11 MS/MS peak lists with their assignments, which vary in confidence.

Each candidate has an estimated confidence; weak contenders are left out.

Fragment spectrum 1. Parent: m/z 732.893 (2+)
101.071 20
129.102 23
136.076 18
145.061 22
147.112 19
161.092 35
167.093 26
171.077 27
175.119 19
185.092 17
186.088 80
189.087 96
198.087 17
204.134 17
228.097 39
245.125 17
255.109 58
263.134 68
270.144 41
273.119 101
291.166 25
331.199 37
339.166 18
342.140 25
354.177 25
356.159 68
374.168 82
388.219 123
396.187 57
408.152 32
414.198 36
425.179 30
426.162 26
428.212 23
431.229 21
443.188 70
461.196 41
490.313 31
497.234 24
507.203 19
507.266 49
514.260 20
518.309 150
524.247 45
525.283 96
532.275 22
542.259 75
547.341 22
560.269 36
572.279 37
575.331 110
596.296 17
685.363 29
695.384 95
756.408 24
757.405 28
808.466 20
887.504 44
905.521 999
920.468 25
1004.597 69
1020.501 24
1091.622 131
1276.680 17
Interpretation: no confident match

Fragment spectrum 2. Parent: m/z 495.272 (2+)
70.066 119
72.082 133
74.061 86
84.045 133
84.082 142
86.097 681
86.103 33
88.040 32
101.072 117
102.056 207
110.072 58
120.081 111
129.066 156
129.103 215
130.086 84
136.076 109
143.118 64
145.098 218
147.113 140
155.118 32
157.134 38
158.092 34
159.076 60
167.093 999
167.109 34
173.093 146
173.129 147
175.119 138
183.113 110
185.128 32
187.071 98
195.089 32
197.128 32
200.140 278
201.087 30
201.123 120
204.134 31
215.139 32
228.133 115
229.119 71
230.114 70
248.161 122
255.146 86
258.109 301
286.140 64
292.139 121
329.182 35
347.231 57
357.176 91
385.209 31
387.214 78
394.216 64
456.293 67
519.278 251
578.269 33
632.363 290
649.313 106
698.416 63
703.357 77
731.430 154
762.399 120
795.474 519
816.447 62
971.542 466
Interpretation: AGEVIGDVTK at M+1
Confidence in the match: 99%
Elemental formula: C42H73N11O16 | Cleavages seen: 7 of 9 | Residues whose order the peaks leave open: A1-G2, G6-D7
Identified fragments: 72.08 imm(V), 74.06 imm(T), 84.05 imm(E-H2O), 84.08 imm(K-NH3), 86.10 imm(L/I), 88.04 imm(D), 101.07 a2+, 102.06 imm(E), 129.07 b2+, 129.10 y1-H2O+, 130.09 y1-NH3+, 147.11 y1+, 230.11 a3+, 248.16 y2+, 258.11 b3+, 286.14 int GEV, 329.18 a4+, 347.23 y3+, 357.18 b4+, 385.21 int VIGD, 519.28 y5+, 632.36 y6+, 731.43 y7+

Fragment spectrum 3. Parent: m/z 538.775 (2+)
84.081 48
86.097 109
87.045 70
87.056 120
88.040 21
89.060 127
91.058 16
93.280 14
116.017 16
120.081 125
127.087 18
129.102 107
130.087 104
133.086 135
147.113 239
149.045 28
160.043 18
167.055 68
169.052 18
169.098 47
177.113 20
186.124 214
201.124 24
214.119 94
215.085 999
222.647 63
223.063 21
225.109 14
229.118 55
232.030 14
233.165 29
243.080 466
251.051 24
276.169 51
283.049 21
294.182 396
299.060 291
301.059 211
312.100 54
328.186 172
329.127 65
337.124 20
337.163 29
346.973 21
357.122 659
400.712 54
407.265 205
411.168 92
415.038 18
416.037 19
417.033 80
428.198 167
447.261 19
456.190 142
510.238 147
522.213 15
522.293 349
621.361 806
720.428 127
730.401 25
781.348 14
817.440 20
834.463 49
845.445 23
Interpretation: C[+39.9949]VNVVDLFK
Confidence in the match: 75%
Identified fragments: 84.08 imm(K-NH3), 86.10 imm(L/I), 87.06 imm(N), 88.04 imm(D), 116.02 a1+, 120.08 imm(F), 129.10 y1-H2O+, 130.09 y1-NH3+, 147.11 y1+, 186.12 int VN-CO, 201.12 int DL-CO, 214.12 int VN, 215.09 a2+, 229.12 int DL, 243.08 b2+, 276.17 y2-H2O+, 294.18 y2+, 328.19 int VDL, 329.13 a3+, 357.12 b3+, 407.27 y3+, 428.20 a4+, 456.19 b4+, 522.29 y4+, 621.36 y5+, 720.43 y6+, 817.44 y7-NH3+

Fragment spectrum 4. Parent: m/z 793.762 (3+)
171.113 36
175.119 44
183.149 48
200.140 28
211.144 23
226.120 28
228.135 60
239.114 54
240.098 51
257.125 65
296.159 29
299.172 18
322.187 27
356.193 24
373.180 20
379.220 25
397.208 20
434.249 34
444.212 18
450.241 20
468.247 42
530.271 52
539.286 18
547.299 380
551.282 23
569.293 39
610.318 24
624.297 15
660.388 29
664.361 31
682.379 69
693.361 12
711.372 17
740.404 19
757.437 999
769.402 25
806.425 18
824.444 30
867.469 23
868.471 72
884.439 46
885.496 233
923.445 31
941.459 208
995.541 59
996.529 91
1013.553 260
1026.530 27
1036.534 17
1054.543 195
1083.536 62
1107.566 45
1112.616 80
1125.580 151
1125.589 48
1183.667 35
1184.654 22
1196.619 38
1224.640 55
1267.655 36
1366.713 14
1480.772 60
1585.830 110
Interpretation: AAPPTTATLSDGLAVQQPLPQFR
Confidence in the match: 99%
Elemental formula: C106H171N29O33 | Cleavages seen: 16 of 22 | Specificity: one end was not made by the enzyme | Residues whose order the peaks leave open: A1-T6, S10-D11
Identified fragments: 171.11 int GL, 175.12 y1+, 183.15 int PL-CO, 200.14 int VQ-CO, 211.14 int PL, 226.12 int QP, 228.14 int VQ, 257.13 int QQ, 296.16 int PPT, 299.17 int AVQ, 322.19 y2+, 356.19 int VQQ, 379.22 y6++, 397.21 int PPTT, 450.24 y3+, 468.25 int PPTTA, 530.27 y4-NH3+, 539.29 b6+, 547.30 y4+, 569.29 int PPTTAT, 610.32 b7+, 660.39 y5+, 693.36 b8-H2O+, 711.37 b8+, 740.40 y6-NH3+, 757.44 y6+, 769.40 y14-H2O++, 806.43 b9-H2O+, 824.44 b9+, 868.47 y7-NH3+, 885.50 y7+, 996.53 y8-NH3+, 1013.55 y8+, 1026.53 b11+, 1083.54 b12+, 1112.62 y9+, 1183.67 y10+, 1196.62 b13+, 1267.66 b14+, 1366.71 b15+

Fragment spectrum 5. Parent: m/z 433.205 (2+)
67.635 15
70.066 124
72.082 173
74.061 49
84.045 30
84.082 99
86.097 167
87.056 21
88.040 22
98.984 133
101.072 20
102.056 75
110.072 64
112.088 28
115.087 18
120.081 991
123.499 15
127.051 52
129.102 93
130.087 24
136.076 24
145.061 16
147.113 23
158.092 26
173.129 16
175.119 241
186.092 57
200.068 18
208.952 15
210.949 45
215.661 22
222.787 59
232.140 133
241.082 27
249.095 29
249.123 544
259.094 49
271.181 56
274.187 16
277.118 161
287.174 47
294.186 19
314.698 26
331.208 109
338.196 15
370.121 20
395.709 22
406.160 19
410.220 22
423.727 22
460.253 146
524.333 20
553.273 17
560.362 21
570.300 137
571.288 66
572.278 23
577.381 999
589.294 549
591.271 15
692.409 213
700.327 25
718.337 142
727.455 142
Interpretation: FEEEVGR
Confidence in the match: 99%
Elemental formula: C37H56N10O14 | Cleavages seen: 6 of 6 | Protein's organism: Verticillium dahliae | Specificity: one end was not made by the enzyme | Residues whose order the peaks leave open: none
Identified fragments: 72.08 imm(V), 84.05 imm(E-H2O), 102.06 imm(E), 112.09 imm(R-NH3), 120.08 imm(F), 158.09 y1-NH3+, 175.12 y1+, 232.14 y2+, 241.08 int EE-H2O, 249.12 a2+, 259.09 int EE, 277.12 b2+, 331.21 y3+, 406.16 b3+, 460.25 y4+, 571.29 y5-H2O+, 589.29 y5+, 700.33 y6-H2O+, 718.34 y6+

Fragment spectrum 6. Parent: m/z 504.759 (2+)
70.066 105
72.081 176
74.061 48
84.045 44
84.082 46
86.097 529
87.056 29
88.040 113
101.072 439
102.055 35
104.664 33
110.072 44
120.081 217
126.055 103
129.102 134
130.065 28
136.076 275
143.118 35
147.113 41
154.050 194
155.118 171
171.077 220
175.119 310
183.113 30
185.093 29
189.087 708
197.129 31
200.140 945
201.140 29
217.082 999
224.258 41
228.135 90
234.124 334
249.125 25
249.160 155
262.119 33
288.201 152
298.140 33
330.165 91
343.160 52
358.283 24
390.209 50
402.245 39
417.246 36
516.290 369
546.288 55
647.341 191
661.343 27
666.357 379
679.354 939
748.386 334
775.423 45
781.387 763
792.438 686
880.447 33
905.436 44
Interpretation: SELYNNLR
Confidence in the match: 99%
Elemental formula: C43H69N13O15 | Cleavages seen: 6 of 7 | Specificity: one end was not made by the enzyme | Residues whose order the peaks leave open: S1-E2
Identified fragments: 84.05 imm(E-H2O), 86.10 imm(L/I), 87.06 imm(N), 102.06 imm(E), 136.08 imm(Y), 175.12 y1+, 189.09 a2+, 200.14 int NL-CO, 217.08 b2+, 228.14 int NL, 288.20 y2+, 330.17 b3+, 402.25 y3+, 516.29 y4+, 679.35 y5+, 792.44 y6+

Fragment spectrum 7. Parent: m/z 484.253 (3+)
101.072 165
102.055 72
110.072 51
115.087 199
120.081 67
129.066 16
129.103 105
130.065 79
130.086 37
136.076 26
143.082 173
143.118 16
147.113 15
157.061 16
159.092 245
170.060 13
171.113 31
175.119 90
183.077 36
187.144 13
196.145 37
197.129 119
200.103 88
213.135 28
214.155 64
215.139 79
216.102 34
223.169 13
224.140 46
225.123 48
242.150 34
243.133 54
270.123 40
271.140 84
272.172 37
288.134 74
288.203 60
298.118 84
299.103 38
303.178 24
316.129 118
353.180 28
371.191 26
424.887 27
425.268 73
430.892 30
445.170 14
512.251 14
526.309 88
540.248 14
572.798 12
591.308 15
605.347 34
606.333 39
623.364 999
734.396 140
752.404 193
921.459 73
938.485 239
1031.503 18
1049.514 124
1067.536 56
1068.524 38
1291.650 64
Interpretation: AAQLEWEPTHLR
Confidence in the match: 99%
Elemental formula: C65H99N19O19 | Cleavages seen: 10 of 11 | Specificity: one end was not made by the enzyme | Residues whose order the peaks leave open: none
Identified fragments: 101.07 imm(Q), 102.06 imm(E), 110.07 imm(H), 115.09 a2+, 143.08 b2+, 159.09 imm(W), 175.12 y1+, 200.10 int AQ, 213.14 y3++, 214.16 int QL-CO, 215.14 int LE-CO, 225.12 int LE-H2O, 242.15 int QL, 243.13 int LE, 271.14 b3+, 288.13 int EW-CO, 288.20 y2+, 298.12 int EW-H2O, 303.18 y5-H2O++, 316.13 int EW, 353.18 int QLE-H2O, 371.19 int QLE, 425.27 y3+, 445.17 int EWE, 526.31 y4+, 605.35 y5-H2O+, 606.33 y5-NH3+, 623.36 y5+, 734.40 y6-H2O+, 752.40 y6+, 921.46 y7-NH3+, 938.49 y7+, 1049.51 y8-H2O+, 1067.54 y8+, 1291.65 y10-NH3+

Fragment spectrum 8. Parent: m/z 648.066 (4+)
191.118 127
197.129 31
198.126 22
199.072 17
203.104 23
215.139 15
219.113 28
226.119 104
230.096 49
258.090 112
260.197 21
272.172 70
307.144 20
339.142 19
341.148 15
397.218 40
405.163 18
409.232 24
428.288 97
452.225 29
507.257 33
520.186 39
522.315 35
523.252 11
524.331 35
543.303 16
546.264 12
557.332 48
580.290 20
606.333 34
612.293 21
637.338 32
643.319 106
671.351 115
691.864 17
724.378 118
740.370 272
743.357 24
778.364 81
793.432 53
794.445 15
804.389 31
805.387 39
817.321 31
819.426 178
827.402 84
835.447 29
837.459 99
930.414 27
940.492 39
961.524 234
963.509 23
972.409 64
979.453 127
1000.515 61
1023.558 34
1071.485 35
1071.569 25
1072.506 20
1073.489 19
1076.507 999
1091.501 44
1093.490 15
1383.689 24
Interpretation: KYEVEEPSEITEESVLSDLHPR at M+3
Confidence in the match: 90%
Elemental formula: C112H176N28O42 | Cleavages seen: 9 of 21 | Protein's organism: Verticillium dahliae | Residues whose order the peaks leave open: K1-E6, P7-E9, I10-E13, S14-V15, P21-R22
Identified fragments: 272.17 y2+, 409.23 y3+, 522.32 y4+, 637.34 y5+, 724.38 y6+, 778.36 b6+, 837.46 y7+, 1023.56 y9+, 1073.49 b9-H2O+, 1091.50 b9+

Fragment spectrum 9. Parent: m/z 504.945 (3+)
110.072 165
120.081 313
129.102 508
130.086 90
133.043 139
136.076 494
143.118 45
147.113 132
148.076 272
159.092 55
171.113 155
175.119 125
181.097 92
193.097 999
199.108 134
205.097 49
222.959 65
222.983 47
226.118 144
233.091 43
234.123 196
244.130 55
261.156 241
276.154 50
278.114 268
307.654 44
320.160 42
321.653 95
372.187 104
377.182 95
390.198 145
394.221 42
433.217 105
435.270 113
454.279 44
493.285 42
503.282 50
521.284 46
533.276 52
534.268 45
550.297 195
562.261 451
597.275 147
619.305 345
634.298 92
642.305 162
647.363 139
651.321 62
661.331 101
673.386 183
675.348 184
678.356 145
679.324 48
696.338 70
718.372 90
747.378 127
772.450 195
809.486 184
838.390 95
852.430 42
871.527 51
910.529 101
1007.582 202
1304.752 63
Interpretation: [+57.0215]-YGLNHVVGLIENK
Confidence in the match: 70%
Identified fragments: 110.07 imm(H), 129.10 y1-H2O+, 130.09 y1-NH3+, 136.08 imm(Y), 147.11 y1+, 193.10 a1+, 244.13 y2-NH3+, 261.16 y2+, 278.11 b2+, 321.65 b5++, 372.19 y3-H2O+, 390.20 y3+, 503.28 y4+, 642.31 b5+, 673.39 y6+, 675.35 b12-NH3++, 772.45 y7+, 871.53 y8+

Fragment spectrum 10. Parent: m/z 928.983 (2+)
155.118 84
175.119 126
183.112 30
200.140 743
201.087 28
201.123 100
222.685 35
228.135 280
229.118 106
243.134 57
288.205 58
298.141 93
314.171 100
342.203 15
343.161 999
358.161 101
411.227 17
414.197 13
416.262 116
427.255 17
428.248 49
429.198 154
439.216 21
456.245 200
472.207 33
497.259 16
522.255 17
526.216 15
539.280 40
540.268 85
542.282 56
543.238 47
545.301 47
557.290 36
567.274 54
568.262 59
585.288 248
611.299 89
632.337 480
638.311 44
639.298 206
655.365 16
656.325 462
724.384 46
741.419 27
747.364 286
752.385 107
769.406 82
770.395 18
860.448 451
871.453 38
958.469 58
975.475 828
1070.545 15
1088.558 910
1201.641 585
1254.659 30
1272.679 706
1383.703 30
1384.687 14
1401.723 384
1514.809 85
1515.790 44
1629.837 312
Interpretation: [+57.0215]-GIDLEALLDLDSEQLR
Confidence in the match: 30%
Identified fragments: 175.12 y1+, 200.14 a2+, 201.09 int EA, 201.12 int ID-CO, 228.14 b2+, 229.12 int ID, 243.13 int LE, 288.21 y2+, 314.17 int LEA, 342.20 int IDL, 343.16 b3+, 358.16 int DLE, 416.26 y3+, 427.26 int LEAL, 428.25 a4+, 429.20 int DLEA, 456.25 b4+, 545.30 y4+, 557.29 a5+, 567.27 b5-H2O+, 585.29 b5+, 632.34 y5+, 638.31 b6-H2O+, 656.33 b6+, 741.42 a7+, 747.36 y6+, 769.41 b7+, 860.45 y7+, 975.48 y8+, 1070.55 y9-H2O+, 1088.56 y9+, 1201.64 y10+, 1254.66 y11-H2O+, 1272.68 y11+, 1383.70 y12-H2O+, 1384.69 y12-NH3+, 1401.72 y12+, 1514.81 y13+, 1629.84 y14+

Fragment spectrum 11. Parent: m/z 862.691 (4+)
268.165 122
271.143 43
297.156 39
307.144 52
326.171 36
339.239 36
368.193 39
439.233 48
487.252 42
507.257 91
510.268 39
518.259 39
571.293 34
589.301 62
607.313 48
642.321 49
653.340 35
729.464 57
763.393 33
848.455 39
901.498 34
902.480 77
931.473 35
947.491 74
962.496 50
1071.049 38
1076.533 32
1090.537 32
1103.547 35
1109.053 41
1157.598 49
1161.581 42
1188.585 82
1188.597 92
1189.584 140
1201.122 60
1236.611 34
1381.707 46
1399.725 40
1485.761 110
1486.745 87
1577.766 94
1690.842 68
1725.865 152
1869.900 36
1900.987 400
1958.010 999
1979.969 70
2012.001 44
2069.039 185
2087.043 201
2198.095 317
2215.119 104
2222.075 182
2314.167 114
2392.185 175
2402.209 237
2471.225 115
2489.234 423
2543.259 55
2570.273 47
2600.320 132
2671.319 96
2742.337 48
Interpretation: AVYTTAVAAGAASVQEPGLLH[+57.0215]DETHGDVATAVIR
Confidence in the match: 30%
Alternative assignments: AVYTTAVAAGAASVQEPGLLHDETH[+57.0215]GDVATAVIR (25%); AVYTTAVAAGAASVQEPGLLHD[+57.0215]ETHGDVATAVIR (5%); AVYTTAVAAGAASVQEPGLLHDE[+57.0215]THGDVATAVIR (5%)
Same sequence; the site is what is uncertain.
Identified fragments for the first candidate: 268.17 int PGL, 518.26 b5-H2O+, 589.30 b6-H2O+, 607.31 b6+, 653.34 y18+++, 729.46 y7+, 848.46 b9+, 901.50 y9+, 902.48 y16++, 1090.54 b22++, 1157.60 y21++, 1201.12 y22++, 1236.61 y23++, 1486.75 b30-H2O++, 1577.77 y14+, 1690.84 y15+, 1958.01 y18+, 2069.04 y19-H2O+, 2087.04 y19+, 2198.10 y20-NH3+, 2215.12 y20+, 2314.17 y21+, 2392.19 b24-H2O+, 2543.26 y24+, 2600.32 y25+, 2671.32 y26+, 2742.34 y27+

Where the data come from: Taxonomy: Verticillium dahliae JR2. Peptides were generated by digestion with trypsin. Spectrometer: Q Exactive HF. Fragment m/z values are singly charged equivalents where a charge could be assigned, and as recorded otherwise.